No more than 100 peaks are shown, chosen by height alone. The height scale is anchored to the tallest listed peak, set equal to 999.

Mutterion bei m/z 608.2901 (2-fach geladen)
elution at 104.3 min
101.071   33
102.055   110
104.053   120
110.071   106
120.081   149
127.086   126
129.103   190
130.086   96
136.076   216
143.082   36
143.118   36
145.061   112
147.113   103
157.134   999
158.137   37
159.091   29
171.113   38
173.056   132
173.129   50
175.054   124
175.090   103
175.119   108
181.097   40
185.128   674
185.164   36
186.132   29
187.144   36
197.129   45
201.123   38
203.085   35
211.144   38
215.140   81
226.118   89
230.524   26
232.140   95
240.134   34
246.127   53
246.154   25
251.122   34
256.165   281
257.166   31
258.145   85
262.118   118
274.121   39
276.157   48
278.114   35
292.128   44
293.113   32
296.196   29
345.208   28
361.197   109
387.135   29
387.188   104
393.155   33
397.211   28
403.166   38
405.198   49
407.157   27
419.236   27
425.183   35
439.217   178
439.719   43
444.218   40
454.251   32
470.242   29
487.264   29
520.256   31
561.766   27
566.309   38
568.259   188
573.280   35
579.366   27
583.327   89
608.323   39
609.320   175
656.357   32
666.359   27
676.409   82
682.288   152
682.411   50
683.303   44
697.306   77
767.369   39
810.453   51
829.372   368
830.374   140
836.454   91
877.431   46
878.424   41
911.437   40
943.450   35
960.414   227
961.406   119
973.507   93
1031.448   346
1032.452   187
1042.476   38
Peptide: ALAMFNYEEK (confidence 0.99)
Modifications: none | Formula: C55H82N12O17S | Monoisotopic mass: 1214.5642 Da | Precursor error: +1.2 ppm | Share of listed intensity explained: 57% | Bond coverage: 7 of 9
Explained peaks:
157.134: a2
185.128: b2
829.372: y6
1031.448: y8
256.165: b3
960.414: y7
136.076: immonium Y
129.103: y1-H2O
568.259: y4
1032.452: y8 13C
120.081: immonium F
830.374: y6 13C
104.053: immonium M
262.118: int(FN)
102.055: immonium E
387.188: y3-H2O
175.090: int(AM-CO)
147.113: y1
130.086: y1-NH3
258.145: y2-H2O
405.198: y3
276.157: y2
158.137: a2 13C
425.183: int(FNY)
278.114: int(NY)
203.085: int(AM)
293.113: int(YE)
257.166: b3 13C
186.132: b2 13C
407.157: int(NYE)

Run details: The proteins were cleaved with trypsin. The mass spectrometer was Q Exactive.